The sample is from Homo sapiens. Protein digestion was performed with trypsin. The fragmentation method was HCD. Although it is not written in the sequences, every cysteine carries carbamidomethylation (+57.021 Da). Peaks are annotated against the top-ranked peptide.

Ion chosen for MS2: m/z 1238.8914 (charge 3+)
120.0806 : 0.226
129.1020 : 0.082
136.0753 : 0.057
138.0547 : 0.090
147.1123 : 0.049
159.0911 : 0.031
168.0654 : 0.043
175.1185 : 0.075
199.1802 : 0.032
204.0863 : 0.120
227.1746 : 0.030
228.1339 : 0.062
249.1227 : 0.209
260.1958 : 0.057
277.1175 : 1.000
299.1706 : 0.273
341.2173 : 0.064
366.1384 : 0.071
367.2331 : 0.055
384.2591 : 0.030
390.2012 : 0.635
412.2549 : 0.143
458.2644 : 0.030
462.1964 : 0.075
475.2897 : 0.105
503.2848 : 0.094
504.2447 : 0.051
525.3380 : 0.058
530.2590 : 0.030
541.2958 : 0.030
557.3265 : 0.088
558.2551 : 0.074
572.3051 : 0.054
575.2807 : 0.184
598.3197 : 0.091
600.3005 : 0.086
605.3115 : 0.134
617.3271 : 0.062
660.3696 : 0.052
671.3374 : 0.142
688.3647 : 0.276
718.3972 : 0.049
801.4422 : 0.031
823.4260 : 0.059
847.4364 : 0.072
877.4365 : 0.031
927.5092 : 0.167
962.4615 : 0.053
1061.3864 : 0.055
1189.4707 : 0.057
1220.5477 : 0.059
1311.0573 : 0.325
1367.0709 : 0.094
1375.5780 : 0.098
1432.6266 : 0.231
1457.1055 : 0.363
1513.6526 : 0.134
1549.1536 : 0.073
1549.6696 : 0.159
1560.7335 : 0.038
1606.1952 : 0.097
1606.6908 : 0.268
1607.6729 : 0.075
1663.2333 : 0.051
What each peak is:
y1	147.11
y2	260.20
y5	605.31
y6	718.40
y7	847.44
y8	962.46
y10	1220.55
y12	1432.63
y13	1560.73
y21(2+)	1311.06
y22(2+)	1375.58
y23(2+)	1457.11
y24(2+)	1513.65
y25(2+)	1549.15
y26(2+)	1606.20
b2	277.12
b3	390.20
b4	503.28
b5	617.33
b6	688.36
b7	801.44
y1-18	129.10
y22-17(2+)	1367.07
b5-17	600.30
b6-17	671.34
a2	249.12
a4	475.29
a6	660.37
II-28 internal	199.18
II internal	227.17
IN internal	228.13
INA internal	299.17
IIN internal	341.22
IINA internal	412.25
immonium F	120.08
immonium Y	136.08
immonium W	159.09
y26(2+) isotope	1606.69
Top hit: FEIINAIYEPTEEECEWKPDEEDEISEELK at M+1
Confidence: fairly confident
Chemical formula: C163H241N35O62S
Matched intensity: 76%
Bond coverage: 17 of 29
Source protein: Nucleosome assembly protein 1-like 1 (NAP1L1, P55209)
Taxon: Homo sapiens
Observed mass: 3713.652 Da (M+1 peak)
Residues whose order the peaks leave open: F1-E2, P10-W17, P19-D20, S26-E28